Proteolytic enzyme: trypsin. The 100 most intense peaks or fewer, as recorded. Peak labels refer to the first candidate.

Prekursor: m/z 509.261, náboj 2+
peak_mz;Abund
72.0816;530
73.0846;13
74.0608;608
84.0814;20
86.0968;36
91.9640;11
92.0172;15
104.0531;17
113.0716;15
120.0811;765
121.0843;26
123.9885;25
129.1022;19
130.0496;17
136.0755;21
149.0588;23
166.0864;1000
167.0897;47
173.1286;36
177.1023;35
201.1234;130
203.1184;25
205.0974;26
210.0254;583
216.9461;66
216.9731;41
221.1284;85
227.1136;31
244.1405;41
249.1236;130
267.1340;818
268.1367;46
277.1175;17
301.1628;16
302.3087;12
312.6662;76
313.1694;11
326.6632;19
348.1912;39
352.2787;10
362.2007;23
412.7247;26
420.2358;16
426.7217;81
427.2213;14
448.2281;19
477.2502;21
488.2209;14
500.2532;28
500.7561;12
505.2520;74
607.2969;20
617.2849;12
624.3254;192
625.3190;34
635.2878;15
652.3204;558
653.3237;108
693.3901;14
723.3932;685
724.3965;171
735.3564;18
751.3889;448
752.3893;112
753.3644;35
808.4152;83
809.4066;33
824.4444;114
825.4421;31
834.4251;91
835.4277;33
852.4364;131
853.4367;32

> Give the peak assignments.
166.0864 y1 +F, 267.1340 y2 +T, 244.1405 b2 +SR, 301.1628 b3 +G, 448.2281 b4 +F, 505.2520 b5 +G, 652.3204 b6 +F, 326.6632 b6²⁺, 751.3889 b7 +V, 852.4364 b8 +T, 426.7217 b8²⁺, 249.1236 y2-H2O, 348.1912 y3-H2O, 227.1136 b2-NH3, 488.2209 b5-NH3, 635.2878 b6-NH3, 834.4251 b8-H2O, 420.2358 a4, 624.3254 a6, 723.3932 a7, 824.4444 a8, 500.2532 prec-H2O²⁺, 173.1286 internal VT-CO, 177.1023 internal GF-CO, 201.1234 internal VT, 205.0974 internal GF, 72.0816 Imm-V, 74.0608 Imm-T, 120.0811 Imm-F, 73.0846 Imm-V 13C, 121.0843 Imm-F 13C, 167.0897 y1 13C, 268.1367 y2 13C, 427.2213 b8²⁺ 13C, 500.7561 prec-H2O²⁺ 13C, 653.3237 b6 13C, 724.3965 a7 13C, 752.3893 b7 13C, 825.4421 a8 13C, 835.4277 b8-H2O 13C, 853.4367 b8 13C

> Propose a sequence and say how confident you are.
SRGFGFVTF [99%]

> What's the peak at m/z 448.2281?
It is b4 at m/z 448.2281: the first 4 residues (SRGF), charge 1+.

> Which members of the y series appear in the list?
y1 and y2.